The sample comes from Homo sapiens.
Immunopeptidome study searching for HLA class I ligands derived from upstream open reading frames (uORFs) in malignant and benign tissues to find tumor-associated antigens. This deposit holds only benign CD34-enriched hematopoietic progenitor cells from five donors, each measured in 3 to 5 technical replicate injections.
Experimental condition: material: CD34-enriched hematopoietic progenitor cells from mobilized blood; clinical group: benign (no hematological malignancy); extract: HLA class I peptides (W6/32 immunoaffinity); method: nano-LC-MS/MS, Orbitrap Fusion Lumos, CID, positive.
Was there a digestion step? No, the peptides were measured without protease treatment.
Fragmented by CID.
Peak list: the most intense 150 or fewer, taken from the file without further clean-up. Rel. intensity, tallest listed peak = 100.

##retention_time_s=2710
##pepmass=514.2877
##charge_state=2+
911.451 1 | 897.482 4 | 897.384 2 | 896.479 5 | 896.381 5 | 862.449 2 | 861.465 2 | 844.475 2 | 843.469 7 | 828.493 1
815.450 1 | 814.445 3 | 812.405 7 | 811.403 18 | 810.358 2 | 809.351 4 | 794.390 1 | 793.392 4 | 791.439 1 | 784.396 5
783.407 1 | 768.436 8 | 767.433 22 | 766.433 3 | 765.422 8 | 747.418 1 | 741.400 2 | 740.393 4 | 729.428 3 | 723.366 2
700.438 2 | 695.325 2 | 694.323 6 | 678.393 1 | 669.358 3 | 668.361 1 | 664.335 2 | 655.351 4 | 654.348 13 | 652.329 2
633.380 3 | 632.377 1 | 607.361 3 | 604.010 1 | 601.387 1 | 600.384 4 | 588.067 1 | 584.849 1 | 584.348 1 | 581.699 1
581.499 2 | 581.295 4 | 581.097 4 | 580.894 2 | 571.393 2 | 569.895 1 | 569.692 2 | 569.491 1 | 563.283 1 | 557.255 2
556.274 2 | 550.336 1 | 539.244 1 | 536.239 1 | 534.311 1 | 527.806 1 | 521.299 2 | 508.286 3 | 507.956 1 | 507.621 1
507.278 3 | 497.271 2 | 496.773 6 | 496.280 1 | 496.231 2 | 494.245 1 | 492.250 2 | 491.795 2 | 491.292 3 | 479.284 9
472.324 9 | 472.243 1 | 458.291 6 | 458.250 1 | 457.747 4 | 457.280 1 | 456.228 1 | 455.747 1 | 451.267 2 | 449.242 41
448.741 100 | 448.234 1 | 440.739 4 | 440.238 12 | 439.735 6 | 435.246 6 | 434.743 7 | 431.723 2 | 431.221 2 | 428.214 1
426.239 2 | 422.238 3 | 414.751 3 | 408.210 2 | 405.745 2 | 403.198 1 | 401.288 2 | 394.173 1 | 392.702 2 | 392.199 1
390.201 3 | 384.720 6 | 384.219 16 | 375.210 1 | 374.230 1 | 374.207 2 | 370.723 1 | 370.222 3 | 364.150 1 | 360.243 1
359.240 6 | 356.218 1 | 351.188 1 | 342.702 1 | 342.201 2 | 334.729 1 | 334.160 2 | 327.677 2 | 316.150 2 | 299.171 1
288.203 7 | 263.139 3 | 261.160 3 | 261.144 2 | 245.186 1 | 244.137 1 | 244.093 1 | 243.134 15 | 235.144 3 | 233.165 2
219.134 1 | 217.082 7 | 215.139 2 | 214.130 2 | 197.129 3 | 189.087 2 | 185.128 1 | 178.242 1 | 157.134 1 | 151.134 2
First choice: GRHGVFLEL - confident, 99%
Mods: none | Molecular formula: C47H74N14O12 | Matched intensity: 48% | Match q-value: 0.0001 | Taxon: Homo sapiens | Order not shown by the fragments: G1-R2
Matched peaks: b2 214.130 | internal FL-CO 233.165 | y2-H2O 243.134 | y2-H2O+i 244.137 | y2 261.144 | internal FL 261.160 | b6²⁺ 327.677 | b3-NH3 334.160 | b3 351.188 | y3-H2O 356.218 | y3 374.230 | b7²⁺ 384.219 | b7²⁺+i 384.720 | b4-H2O 390.201 | b4 408.210 | b8-H2O²⁺ 439.735 | b8²⁺ 448.741 | b8²⁺+i 449.242 | a5 479.284 | b5 507.278 | y4 521.299 | b6 654.348 | b6+i 655.351 | b7 767.433 | b7+i 768.436 | y7 814.445 | y7+i 815.450 | b8 896.479 | b8+i 897.482